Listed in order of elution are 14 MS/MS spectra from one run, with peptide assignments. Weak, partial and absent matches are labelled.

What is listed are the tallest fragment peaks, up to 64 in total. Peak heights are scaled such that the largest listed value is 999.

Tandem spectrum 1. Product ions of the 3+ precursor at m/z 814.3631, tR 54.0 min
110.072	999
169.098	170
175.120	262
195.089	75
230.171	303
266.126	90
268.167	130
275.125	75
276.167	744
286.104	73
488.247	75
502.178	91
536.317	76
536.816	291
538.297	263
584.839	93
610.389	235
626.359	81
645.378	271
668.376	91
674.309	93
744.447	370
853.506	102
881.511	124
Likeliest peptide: [TMT6plex]-LSQSVHHGASSEGS[Phospho]LS[Phospho]PDTR
Confidence: very low
Next best: [TMT6plex]-LSQSVHHGASS[Phospho]EGSLS[Phospho]PDTR - very low; [TMT6plex]-LSQSVHHGAS[Phospho]SEGSLS[Phospho]PDTR - very low; [TMT6plex]-LSQSVHHGASS[Phospho]EGS[Phospho]LSPDTR - very low
Too few site-determining ions to place the modification firmly.
Interpreted peaks (best match): 110.07 (Imm-H) | 175.12 (y1) | 195.09 (internal-HG) | 230.17 (intact tag) | 266.13 (internal-HGA) | 275.13 (internal-HH) | 276.17 (y2) | 488.25 (y4) | 538.30 (b8^2+) | 645.38 (b4) | 744.45 (b5) | 853.51 (a6) | 881.51 (b6)

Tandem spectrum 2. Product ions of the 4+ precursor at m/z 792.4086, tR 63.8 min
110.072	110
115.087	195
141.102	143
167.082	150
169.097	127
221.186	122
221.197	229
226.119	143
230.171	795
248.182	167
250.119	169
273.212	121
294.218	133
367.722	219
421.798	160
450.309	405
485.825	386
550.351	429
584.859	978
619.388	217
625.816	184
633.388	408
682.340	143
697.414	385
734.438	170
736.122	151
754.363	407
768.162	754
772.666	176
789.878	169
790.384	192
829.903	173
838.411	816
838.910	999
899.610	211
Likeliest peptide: [TMT6plex]-K[TMT6plex]LAAGAES[Phospho]PQPASGNSPSEDDRSK[TMT6plex]
Confidence: high
Bonds covered: 10 of 23
Interpreted peaks: 141.10 (internal-PA-CO) | 169.10 (internal-PA) | 226.12 (internal-PQ) | 230.17 (intact tag) | 294.22 (b1^2+) | 367.72 (y4^2+) | 421.80 (b4^2+) | 450.31 (b5^2+) | 485.83 (b6^2+) | 550.35 (b7^2+) | 584.86 (b8-H3PO4^2+) | 633.39 (b9-H3PO4^2+) | 682.34 (y10^2+) | 697.41 (b10-H3PO4^2+) | 734.44 (y4) | 754.36 (y12^2+) | 789.88 (y13^2+) | 790.38 (y13^2+ isotope) | 829.90 (y14-NH3^2+) | 838.41 (y14^2+) | 838.91 (y14^2+ isotope) | 899.61 (b5)

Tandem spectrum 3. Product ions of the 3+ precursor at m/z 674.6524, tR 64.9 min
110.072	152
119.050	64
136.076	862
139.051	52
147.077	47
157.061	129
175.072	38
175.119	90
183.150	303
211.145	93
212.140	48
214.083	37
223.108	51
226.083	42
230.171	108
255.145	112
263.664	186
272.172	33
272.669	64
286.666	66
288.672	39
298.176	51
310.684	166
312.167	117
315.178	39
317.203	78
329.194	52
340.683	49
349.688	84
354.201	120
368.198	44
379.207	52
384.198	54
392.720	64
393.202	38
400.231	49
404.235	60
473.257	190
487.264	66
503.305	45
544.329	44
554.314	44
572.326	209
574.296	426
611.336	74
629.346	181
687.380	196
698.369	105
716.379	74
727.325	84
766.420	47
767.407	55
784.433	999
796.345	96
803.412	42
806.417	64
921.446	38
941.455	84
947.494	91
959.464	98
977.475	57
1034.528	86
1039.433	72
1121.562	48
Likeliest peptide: [TMT6plex]-SSS[Phospho]VGSSSSYPISSAGPR
Confidence: fairly high
Bonds covered: 14 of 17
Interpreted peaks: 136.08 (Imm-Y) | 147.08 (internal-SS-CO) | 157.06 (internal-SS-H2O) | 175.07 (internal-SS) | 175.12 (y1) | 183.15 (internal-PI-CO) | 211.15 (internal-PI) | 230.17 (intact tag) | 255.15 (y2-NH3) | 272.17 (y2) | 298.18 (internal-PIS) | 312.17 (y3-NH3) | 317.20 (b1) | 329.19 (y3) | 392.72 (y8^2+) | 400.23 (y4) | 404.24 (b2) | 473.26 (b3-H3PO4) | 487.26 (y5) | 572.33 (b4-H3PO4) | 574.30 (y6) | 629.35 (b5-H3PO4) | 687.38 (y7) | 716.38 (b6-H3PO4) | 727.33 (b5) | 766.42 (y8-H2O) | 767.41 (y8-NH3) | 784.43 (y8) | 796.35 (b6-H2O) | 803.41 (b7-H3PO4) | 947.49 (y9) | 977.48 (b9-H3PO4) | 1034.53 (y10) | 1121.56 (y11)

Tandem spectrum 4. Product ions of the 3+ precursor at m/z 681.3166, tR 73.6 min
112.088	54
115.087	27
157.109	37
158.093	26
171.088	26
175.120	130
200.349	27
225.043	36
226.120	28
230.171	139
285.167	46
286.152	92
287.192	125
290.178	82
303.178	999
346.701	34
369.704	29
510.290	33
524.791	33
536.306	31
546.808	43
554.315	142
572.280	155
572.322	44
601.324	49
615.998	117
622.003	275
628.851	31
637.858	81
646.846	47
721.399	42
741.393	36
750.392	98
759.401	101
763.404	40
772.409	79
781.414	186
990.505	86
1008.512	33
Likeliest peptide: [TMT6plex]-GPTS[Phospho]PSTPRIS[Phospho]PGDQR
Confidence: very low
Next best: [TMT6plex]-GPTS[Phospho]PST[Phospho]PRISPGDQR - very low; [TMT6plex]-GPTSPS[Phospho]TPRIS[Phospho]PGDQR - very low; [TMT6plex]-GPTSPS[Phospho]T[Phospho]PRISPGDQR - very low
Too few site-determining ions to place the modification firmly.
Interpreted peaks (best match): 112.09 (Imm-R-NH3) | 157.11 (y1-H2O) | 158.09 (y1-NH3) | 175.12 (y1) | 230.17 (intact tag) | 285.17 (y2-H2O) | 286.15 (y2-NH3) | 287.19 (b1) | 303.18 (y2) | 546.81 (b9-H3PO4^2+) | 554.32 (b4-H3PO4) | 572.28 (y5) | 646.85 (y12-H3PO4^2+)

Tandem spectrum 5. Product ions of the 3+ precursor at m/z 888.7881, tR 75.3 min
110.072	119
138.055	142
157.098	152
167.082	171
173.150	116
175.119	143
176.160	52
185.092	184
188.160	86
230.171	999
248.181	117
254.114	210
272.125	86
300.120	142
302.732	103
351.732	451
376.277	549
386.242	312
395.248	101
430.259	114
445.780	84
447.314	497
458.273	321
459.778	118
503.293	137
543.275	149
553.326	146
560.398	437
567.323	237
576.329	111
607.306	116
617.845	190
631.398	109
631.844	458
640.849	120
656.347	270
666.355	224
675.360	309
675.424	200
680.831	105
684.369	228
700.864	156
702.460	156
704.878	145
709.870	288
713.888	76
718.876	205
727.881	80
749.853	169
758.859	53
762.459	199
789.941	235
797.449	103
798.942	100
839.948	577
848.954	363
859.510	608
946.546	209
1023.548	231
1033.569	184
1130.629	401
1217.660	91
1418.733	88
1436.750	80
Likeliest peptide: [TMT6plex]-K[TMT6plex]DS[Phospho]FSQESSPSSPSDLAK[TMT6plex]
Confidence: fairly high
Next best: [TMT6plex]-K[TMT6plex]DSFS[Phospho]QESSPSSPSDLAK[TMT6plex] - very low
Too few site-determining ions to place the modification firmly.
Bonds covered: 12 of 17
Interpreted peaks (best match): 157.10 (internal-SP-CO) | 167.08 (internal-SP-H2O) | 185.09 (internal-SP) | 230.17 (intact tag) | 254.11 (internal-SSP-H2O) | 272.13 (internal-SSP) | 300.12 (internal-PSD) | 351.73 (b2^2+) | 376.28 (y1) | 386.24 (b3-H3PO4^2+) | 430.26 (y6^2+) | 447.31 (y2) | 459.78 (b4-H3PO4^2+) | 503.29 (b5-H3PO4^2+) | 543.28 (b5-H2O^2+) | 560.40 (y3) | 567.32 (b6-H3PO4^2+) | 607.31 (b6-H2O^2+) | 631.84 (b7-H3PO4^2+) | 675.36 (b8-H3PO4^2+) | 675.42 (y4) | 680.83 (b7^2+) | 702.46 (b2) | 718.88 (b9-H3PO4^2+) | 758.86 (b9-H2O^2+) | 762.46 (y5) | 859.51 (y6) | 946.55 (y7) | 1033.57 (y8) | 1130.63 (y9) | 1217.66 (y10) | 1436.75 (b9-H3PO4)

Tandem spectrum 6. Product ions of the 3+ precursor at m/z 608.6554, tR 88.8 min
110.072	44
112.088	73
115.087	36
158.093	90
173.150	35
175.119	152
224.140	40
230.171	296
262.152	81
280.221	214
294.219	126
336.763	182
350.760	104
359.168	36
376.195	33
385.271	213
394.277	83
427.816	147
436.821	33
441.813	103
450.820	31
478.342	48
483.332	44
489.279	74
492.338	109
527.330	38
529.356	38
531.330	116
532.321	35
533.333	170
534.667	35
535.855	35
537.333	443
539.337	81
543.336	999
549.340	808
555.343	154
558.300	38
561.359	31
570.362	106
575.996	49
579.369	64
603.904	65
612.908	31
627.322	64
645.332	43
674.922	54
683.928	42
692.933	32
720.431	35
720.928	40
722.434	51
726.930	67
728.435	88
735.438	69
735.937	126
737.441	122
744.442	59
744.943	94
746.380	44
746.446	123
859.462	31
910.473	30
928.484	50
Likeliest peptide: [TMT6plex]-K[TMT6plex]LS[Phospho]LTSS[Phospho]LNSR
Confidence: fairly high
Bonds covered: 6 of 10
Interpreted peaks: 112.09 (Imm-R-NH3) | 158.09 (y1-NH3) | 175.12 (y1) | 230.17 (intact tag) | 262.15 (y2) | 294.22 (b1^2+) | 350.76 (b2^2+) | 359.17 (y3-NH3) | 376.20 (y3) | 385.27 (b3-H3PO4^2+) | 441.81 (b4-H3PO4^2+) | 489.28 (y4) | 492.34 (b5-H3PO4^2+) | 532.32 (b5-H2O^2+) | 535.86 (b6-H3PO4^2+) | 558.30 (y5-H3PO4) | 576.00 (precursor-H3PO4^3+) | 645.33 (y6-H3PO4) | 746.38 (y7-H3PO4) | 859.46 (y8-H3PO4)

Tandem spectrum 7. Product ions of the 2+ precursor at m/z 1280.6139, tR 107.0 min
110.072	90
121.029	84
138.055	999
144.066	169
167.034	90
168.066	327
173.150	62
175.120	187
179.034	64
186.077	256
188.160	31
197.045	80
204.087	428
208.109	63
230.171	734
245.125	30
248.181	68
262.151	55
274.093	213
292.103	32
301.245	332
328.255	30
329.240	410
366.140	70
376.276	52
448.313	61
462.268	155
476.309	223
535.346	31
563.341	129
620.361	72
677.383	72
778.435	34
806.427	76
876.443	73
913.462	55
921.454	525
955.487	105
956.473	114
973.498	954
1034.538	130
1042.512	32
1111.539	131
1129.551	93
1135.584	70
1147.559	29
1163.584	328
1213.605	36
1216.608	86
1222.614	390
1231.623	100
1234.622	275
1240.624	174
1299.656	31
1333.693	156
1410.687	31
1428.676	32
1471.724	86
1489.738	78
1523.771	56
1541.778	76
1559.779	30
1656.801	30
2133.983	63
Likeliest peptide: [TMT6plex]-VFSGGEDLEAVSS[Phospho]PPTSESLSR
Confidence: fairly high
Bonds covered: 16 of 21
Interpreted peaks: 175.12 (y1) | 230.17 (intact tag) | 245.13 (y2-NH3) | 262.15 (y2) | 301.25 (a1) | 329.24 (b1) | 448.31 (a2) | 462.27 (y4) | 476.31 (b2) | 535.35 (a3) | 563.34 (b3) | 620.36 (b4) | 677.38 (b5) | 778.44 (a6) | 806.43 (b6) | 876.44 (y8) | 921.45 (b7) | 955.49 (y9-H2O) | 956.47 (y9-NH3) | 973.50 (y9) | 1034.54 (b8) | 1042.51 (y10-H3PO4) | 1129.55 (y11-H3PO4) | 1135.58 (a9) | 1163.58 (b9) | 1216.61 (b10-H2O) | 1231.62 (precursor-H3PO4^2+) | 1234.62 (b10) | 1299.66 (y13-H3PO4) | 1333.69 (b11) | 1489.74 (b13-H3PO4) | 1541.78 (y15-H3PO4) | 1656.80 (y16-H3PO4) | 2133.98 (y21-H3PO4)

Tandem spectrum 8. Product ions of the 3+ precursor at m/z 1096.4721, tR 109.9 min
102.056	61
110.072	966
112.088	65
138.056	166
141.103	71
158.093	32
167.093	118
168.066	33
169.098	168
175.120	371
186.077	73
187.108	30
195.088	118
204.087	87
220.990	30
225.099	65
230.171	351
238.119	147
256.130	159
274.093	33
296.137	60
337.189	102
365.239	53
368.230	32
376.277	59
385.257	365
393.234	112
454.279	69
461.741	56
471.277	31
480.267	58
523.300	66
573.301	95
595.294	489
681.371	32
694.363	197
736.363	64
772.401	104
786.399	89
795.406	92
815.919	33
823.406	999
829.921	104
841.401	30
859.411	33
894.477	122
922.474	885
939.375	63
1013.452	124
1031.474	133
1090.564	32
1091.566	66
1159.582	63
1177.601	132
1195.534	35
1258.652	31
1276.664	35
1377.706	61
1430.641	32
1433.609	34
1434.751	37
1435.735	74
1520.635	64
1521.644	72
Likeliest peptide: [TMT6plex]-YSDVEVPASVTGHSFAS[Phospho]DGDSGTC[Carbamidomethyl]S[Phospho]PLR
Confidence: medium
Next best: [TMT6plex]-YSDVEVPASVTGHS[Phospho]FASDGDSGTC[Carbamidomethyl]S[Phospho]PLR - very low
Too few site-determining ions to place the modification firmly.
Interpreted peaks (best match): 102.06 (Imm-E) | 110.07 (Imm-H) | 112.09 (Imm-R-NH3) | 141.10 (internal-PA-CO) | 158.09 (y1-NH3) | 167.09 (internal-GH-CO) | 169.10 (internal-PA) | 175.12 (y1) | 187.11 (internal-SV) | 195.09 (internal-GH) | 225.10 (internal-HS) | 230.17 (intact tag) | 238.12 (internal-PAS-H2O) | 256.13 (internal-PAS) | 296.14 (internal-TGH) | 365.24 (a1) | 368.23 (y3-NH3) | 385.26 (y3) | 393.23 (b1) | 454.28 (y4-H3PO4) | 480.27 (b2) | 595.29 (b3) | 694.36 (b4) | 786.40 (b13^2+) | 795.41 (a5) | 823.41 (b5) | 829.92 (b14^2+) | 859.41 (y8-H3PO4) | 894.48 (a6) | 922.47 (b6) | 939.38 (y8-H2O) | 1090.56 (b8) | 1159.58 (b9-H2O) | 1177.60 (b9) | 1258.65 (b10-H2O) | 1276.66 (b10) | 1377.71 (b11)

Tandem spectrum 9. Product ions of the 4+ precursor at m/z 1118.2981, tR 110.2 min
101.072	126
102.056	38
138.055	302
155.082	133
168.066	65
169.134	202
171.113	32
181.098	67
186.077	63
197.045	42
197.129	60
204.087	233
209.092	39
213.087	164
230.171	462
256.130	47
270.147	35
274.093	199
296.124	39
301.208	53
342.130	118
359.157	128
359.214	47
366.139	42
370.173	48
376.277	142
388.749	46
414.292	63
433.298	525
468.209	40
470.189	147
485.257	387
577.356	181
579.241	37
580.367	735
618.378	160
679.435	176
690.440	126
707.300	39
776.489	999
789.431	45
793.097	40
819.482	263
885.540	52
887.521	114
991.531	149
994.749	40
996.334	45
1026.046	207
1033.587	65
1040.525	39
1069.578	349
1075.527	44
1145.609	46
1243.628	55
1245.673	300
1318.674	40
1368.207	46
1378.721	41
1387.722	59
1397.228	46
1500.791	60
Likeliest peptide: [TMT6plex]-EGS[Phospho]PLK[TMT6plex]EESLAREDSPLGS[Phospho]PGSQPGTPDEQPVFGK[TMT6plex]
Confidence: low
Next best: [TMT6plex]-EGS[Phospho]PLK[TMT6plex]EESLAREDS[Phospho]PLGSPGSQPGTPDEQPVFGK[TMT6plex] - very low; [TMT6plex]-EGS[Phospho]PLK[TMT6plex]EESLAREDSPLGSPGS[Phospho]QPGTPDEQPVFGK[TMT6plex] - very low
Too few site-determining ions to place the modification firmly.
Interpreted peaks (best match): 101.07 (Imm-Q) | 102.06 (Imm-E) | 155.08 (internal-PG) | 169.13 (internal-PV-CO) | 171.11 (internal-LG) | 197.13 (internal-PV) | 213.09 (internal-PD) | 230.17 (intact tag) | 256.13 (internal-PGT) | 342.13 (internal-PDE) | 359.21 (b1) | 370.17 (internal-PGSQ) | 376.28 (y1) | 388.75 (y5^2+) | 433.30 (y2) | 468.21 (internal-PGTPD) | 470.19 (internal-PDEQ) | 485.26 (b3-H3PO4) | 580.37 (y3) | 679.44 (y4) | 776.49 (y5) | 887.52 (y6-NH3) | 991.53 (b14-H3PO4^2+) | 1033.59 (y7) | 1040.53 (b14^2+) | 1075.53 (b15-NH3^2+) | 1245.67 (y9) | 1500.79 (y12)

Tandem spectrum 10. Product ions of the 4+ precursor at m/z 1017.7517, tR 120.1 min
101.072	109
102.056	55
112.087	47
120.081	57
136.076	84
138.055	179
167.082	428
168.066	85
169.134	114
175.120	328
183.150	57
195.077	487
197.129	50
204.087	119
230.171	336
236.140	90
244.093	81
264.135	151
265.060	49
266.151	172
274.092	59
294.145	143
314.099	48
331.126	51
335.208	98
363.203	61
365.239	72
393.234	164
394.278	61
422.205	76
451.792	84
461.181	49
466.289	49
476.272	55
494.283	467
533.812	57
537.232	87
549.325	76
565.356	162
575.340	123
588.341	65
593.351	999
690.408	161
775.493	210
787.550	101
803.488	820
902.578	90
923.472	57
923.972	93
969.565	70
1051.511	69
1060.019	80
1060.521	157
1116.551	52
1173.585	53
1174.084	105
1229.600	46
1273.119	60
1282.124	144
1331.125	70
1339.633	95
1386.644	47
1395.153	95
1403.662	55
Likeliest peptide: [TMT6plex]-YTVPLPS[Phospho]PVQDSENLSGESGSFYEGTDDK[TMT6plex]VRR
Confidence: fairly high
Bonds covered: 12 of 31
Interpreted peaks: 101.07 (Imm-Q) | 102.06 (Imm-E) | 112.09 (Imm-R-NH3) | 120.08 (Imm-F) | 136.08 (Imm-Y) | 169.13 (internal-VP-CO) | 175.12 (y1) | 197.13 (internal-VP) | 230.17 (intact tag) | 244.09 (internal-QD) | 265.06 (internal-PS[Phospho]) | 331.13 (internal-QDS) | 365.24 (a1) | 393.23 (b1) | 394.28 (y4^2+) | 451.79 (y5^2+) | 461.18 (internal-PS[Phospho]PV) | 466.29 (a2) | 476.27 (b2-H2O) | 494.28 (b2) | 565.36 (a3) | 575.34 (b3-H2O) | 588.34 (y8^2+) | 593.35 (b3) | 690.41 (b4) | 775.49 (a5) | 787.55 (y4) | 803.49 (b5) | 902.58 (y5) | 923.47 (y14^2+) | 923.97 (y14^2+ isotope) | 969.57 (b7-H3PO4) | 1051.51 (y17-NH3^2+) | 1060.02 (y17^2+) | 1060.52 (y17^2+ isotope) | 1173.59 (y19^2+) | 1174.08 (y19^2+ isotope) | 1229.60 (y20-NH3^2+) | 1273.12 (y21-NH3^2+)

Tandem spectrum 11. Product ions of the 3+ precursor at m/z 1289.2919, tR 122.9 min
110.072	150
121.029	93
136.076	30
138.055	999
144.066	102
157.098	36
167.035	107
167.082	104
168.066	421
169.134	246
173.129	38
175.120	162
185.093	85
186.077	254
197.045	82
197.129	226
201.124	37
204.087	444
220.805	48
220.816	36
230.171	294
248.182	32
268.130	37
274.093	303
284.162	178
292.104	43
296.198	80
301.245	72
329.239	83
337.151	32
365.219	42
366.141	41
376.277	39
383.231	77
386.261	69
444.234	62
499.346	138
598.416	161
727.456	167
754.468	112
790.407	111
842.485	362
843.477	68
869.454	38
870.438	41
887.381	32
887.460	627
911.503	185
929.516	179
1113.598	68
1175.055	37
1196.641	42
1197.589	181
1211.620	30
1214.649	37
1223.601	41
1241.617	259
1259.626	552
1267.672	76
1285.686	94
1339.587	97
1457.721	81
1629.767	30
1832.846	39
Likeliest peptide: [TMT6plex]-VGLVEDSPSTAGDGDDS[Phospho]PVVSLTVPSTSPPSSSGLSR
Confidence: very low
Next best: [TMT6plex]-VGLVEDSPSTAGDGDDSPVVSLTVPSTS[Phospho]PPSSSGLSR - very low; [TMT6plex]-VGLVEDSPSTAGDGDDSPVVS[Phospho]LTVPSTSPPSSSGLSR - very low; [TMT6plex]-VGLVEDSPSTAGDGDDSPVVSLTVPS[Phospho]TSPPSSSGLSR - very low
Too few site-determining ions to place the modification firmly.
Interpreted peaks (best match): 157.10 (internal-SP-CO) | 167.08 (internal-SP-H2O) | 169.13 (internal-PV-CO) | 173.13 (internal-SL-CO) | 175.12 (y1) | 185.09 (internal-SP) | 197.13 (internal-PV) | 201.12 (internal-SL) | 230.17 (intact tag) | 284.16 (internal-VPS) | 296.20 (internal-PVV) | 301.25 (a1) | 329.24 (b1) | 383.23 (internal-PVVS) | 386.26 (b2) | 444.23 (y9^2+) | 499.35 (b3) | 598.42 (b4) | 727.46 (b5) | 790.41 (y8) | 842.49 (b6) | 869.45 (y9-H2O) | 870.44 (y9-NH3) | 887.46 (y9) | 911.50 (b7-H2O) | 929.52 (b7) | 1113.60 (b9) | 1196.64 (b10-H2O) | 1214.65 (b10) | 1241.62 (y13-H2O) | 1259.63 (y13) | 1267.67 (b11-H2O) | 1285.69 (b11)

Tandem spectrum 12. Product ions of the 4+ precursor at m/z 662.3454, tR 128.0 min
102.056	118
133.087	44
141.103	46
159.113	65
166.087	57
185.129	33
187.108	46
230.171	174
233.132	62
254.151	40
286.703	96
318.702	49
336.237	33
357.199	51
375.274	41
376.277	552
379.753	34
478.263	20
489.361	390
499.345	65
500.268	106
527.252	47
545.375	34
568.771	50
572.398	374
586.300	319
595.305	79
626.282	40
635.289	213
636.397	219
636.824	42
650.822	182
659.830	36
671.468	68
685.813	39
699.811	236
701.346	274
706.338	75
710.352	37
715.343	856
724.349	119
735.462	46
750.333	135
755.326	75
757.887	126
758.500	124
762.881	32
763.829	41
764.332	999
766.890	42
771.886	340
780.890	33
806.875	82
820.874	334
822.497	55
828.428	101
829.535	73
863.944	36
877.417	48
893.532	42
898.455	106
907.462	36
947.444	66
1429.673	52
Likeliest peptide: [TMT6plex]-S[Phospho]NSGRELTDEEILASVM[Oxidation]IK[TMT6plex]
Confidence: medium
Next best: [TMT6plex]-SNS[Phospho]GRELTDEEILASVM[Oxidation]IK[TMT6plex] - very low
Too few site-determining ions to place the modification firmly.
Interpreted peaks (best match): 102.06 (Imm-E) | 159.11 (internal-SV-CO) | 185.13 (internal-LA) | 187.11 (internal-SV) | 230.17 (intact tag) | 286.70 (y3-CH4SO^2+) | 318.70 (y3^2+) | 357.20 (b5-H3PO4^2+) | 376.28 (y1) | 478.26 (b7-H3PO4^2+) | 489.36 (y2) | 500.27 (b3-H3PO4) | 527.25 (b7^2+) | 568.77 (b8-H2O^2+) | 572.40 (y3-CH4SO) | 586.30 (b9-H3PO4^2+) | 626.28 (b9-H2O^2+) | 635.29 (b9^2+) | 636.40 (y3) | 650.82 (b10-H3PO4^2+) | 671.47 (y4-CH4SO) | 699.81 (b10^2+) | 715.34 (b11-H3PO4^2+) | 735.46 (y4) | 755.33 (b11-H2O^2+) | 758.50 (y5-CH4SO) | 764.33 (b11^2+) | 771.89 (b12-H3PO4^2+) | 820.87 (b12^2+) | 822.50 (y5) | 828.43 (b13-H3PO4^2+) | 829.54 (y6-CH4SO) | 863.94 (b14-H3PO4^2+) | 877.42 (b13^2+) | 893.53 (y6) | 907.46 (b15-H3PO4^2+) | 947.44 (b15-H2O^2+) | 1429.67 (b11-H3PO4)

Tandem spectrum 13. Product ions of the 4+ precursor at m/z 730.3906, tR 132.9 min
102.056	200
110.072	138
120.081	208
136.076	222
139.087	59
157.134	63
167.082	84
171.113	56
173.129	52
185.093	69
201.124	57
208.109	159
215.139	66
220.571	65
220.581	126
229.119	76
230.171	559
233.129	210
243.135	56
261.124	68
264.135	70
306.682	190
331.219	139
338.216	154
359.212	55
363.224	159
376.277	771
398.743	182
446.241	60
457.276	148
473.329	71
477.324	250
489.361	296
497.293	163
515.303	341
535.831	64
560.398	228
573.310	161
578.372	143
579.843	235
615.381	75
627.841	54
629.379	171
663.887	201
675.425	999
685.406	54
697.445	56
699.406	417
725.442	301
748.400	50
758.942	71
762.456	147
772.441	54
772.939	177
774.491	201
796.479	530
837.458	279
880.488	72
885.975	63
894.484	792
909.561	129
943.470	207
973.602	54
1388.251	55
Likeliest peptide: [TMT6plex]-TPSPLALEDTVELSS[Phospho]PPLSPTTK[TMT6plex]
Confidence: medium
Next best: [TMT6plex]-TPSPLALEDTVELS[Phospho]SPPLSPTTK[TMT6plex] - very low
Too few site-determining ions to place the modification firmly.
Interpreted peaks (best match): 102.06 (Imm-E) | 230.17 (intact tag) | 331.22 (b1) | 338.22 (y4^2+) | 376.28 (y1) | 477.32 (y2) | 497.29 (b3-H2O) | 515.30 (b3) | 578.37 (y3) | 675.43 (y4) | 697.45 (a5) | 725.44 (b5) | 762.46 (y5) | 796.48 (b6) | 909.56 (b7)

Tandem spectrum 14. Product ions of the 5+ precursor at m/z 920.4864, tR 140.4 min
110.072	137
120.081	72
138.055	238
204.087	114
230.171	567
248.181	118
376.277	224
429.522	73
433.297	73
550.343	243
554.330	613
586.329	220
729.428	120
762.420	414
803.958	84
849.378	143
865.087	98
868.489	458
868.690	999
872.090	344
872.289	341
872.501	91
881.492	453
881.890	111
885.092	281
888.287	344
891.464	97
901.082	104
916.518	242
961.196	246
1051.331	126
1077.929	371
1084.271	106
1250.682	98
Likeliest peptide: [TMT6plex]-M[Oxidation]NQLLSRT[Phospho]PALS[Phospho]PQRPLTTQQPQSGTLK[TMT6plex]EPDSSK[TMT6plex]
Confidence: low
Next best: [TMT6plex]-M[Oxidation]NQLLS[Phospho]RTPALS[Phospho]PQRPLTTQQPQSGTLK[TMT6plex]EPDSSK[TMT6plex] - very low; [TMT6plex]-M[Oxidation]NQLLSRT[Phospho]PALSPQRPLTT[Phospho]QQPQSGTLK[TMT6plex]EPDSSK[TMT6plex] - very low; [TMT6plex]-M[Oxidation]NQLLSRT[Phospho]PALSPQRPLT[Phospho]TQQPQSGTLK[TMT6plex]EPDSSK[TMT6plex] - very low
Too few site-determining ions to place the modification firmly.
Interpreted peaks (best match): 230.17 (intact tag) | 376.28 (y1) | 550.34 (y3) | 586.33 (b8-H3PO4^2+) | 762.42 (y5) | 803.96 (y11^2+) | 891.46 (y6) | 916.52 (y13^2+) | 961.20 (y22^3+) | 1250.68 (y19^2+)

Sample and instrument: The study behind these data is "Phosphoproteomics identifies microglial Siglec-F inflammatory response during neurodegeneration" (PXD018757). Sample species: Mus musculus. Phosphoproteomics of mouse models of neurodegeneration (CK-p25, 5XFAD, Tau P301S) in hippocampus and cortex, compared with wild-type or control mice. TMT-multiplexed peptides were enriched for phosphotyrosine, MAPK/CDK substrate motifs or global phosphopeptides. Sample conditions: method: TMT labelled, phosphopeptide enrichment, LC-MS/MS. The proteins were cleaved with trypsin. Peptides were fragmented with HCD.